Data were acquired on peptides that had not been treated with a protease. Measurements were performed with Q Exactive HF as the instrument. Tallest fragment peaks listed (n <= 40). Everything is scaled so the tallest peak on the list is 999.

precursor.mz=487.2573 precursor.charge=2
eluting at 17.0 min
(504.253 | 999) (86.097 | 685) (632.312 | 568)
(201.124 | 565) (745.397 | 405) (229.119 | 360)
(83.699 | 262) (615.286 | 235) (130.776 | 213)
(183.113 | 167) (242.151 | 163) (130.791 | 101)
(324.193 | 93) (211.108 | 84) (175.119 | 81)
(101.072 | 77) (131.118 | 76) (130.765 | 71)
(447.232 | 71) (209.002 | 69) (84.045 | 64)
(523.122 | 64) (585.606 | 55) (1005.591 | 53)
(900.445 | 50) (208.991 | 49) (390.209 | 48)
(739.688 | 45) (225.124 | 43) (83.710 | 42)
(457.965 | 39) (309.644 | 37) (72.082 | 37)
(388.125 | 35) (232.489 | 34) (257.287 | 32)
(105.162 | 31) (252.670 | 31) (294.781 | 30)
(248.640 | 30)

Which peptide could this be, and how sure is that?
1. EVLQGGSQR	0.99

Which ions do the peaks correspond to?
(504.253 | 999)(y5) (86.097 | 685)(imm L/I) (632.312 | 568)(y6)
(201.124 | 565)(a2) (745.397 | 405)(y7) (229.119 | 360)(b2)
(83.699 | 262)(?) (615.286 | 235)(y6-NH3) (130.776 | 213)(?)
(183.113 | 167)(?) (242.151 | 163)(int LQ) (130.791 | 101)(?)
(324.193 | 93)(b3-H2O) (211.108 | 84)(b2-H2O) (175.119 | 81)(y1)
(101.072 | 77)(imm Q) (131.118 | 76)(?) (130.765 | 71)(?)
(447.232 | 71)(y4) (209.002 | 69)(?) (84.045 | 64)(imm E-H2O)
(523.122 | 64)(?) (585.606 | 55)(?) (1005.591 | 53)(?)
(900.445 | 50)(?) (208.991 | 49)(?) (390.209 | 48)(y3)
(739.688 | 45)(?) (225.124 | 43)(?) (83.710 | 42)(?)
(457.965 | 39)(?) (309.644 | 37)(?) (72.082 | 37)(imm V)
(388.125 | 35)(?) (232.489 | 34)(?) (257.287 | 32)(?)
(105.162 | 31)(?) (252.670 | 31)(?) (294.781 | 30)(?)
(248.640 | 30)(?)

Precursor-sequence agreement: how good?
Theoretical m/z = 487.2567, thus error = +1.2 ppm.

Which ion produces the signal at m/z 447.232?
m/z 447.232 represents y4, namely the last 4 residues (GSQR), charge 1+.

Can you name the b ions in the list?
b2.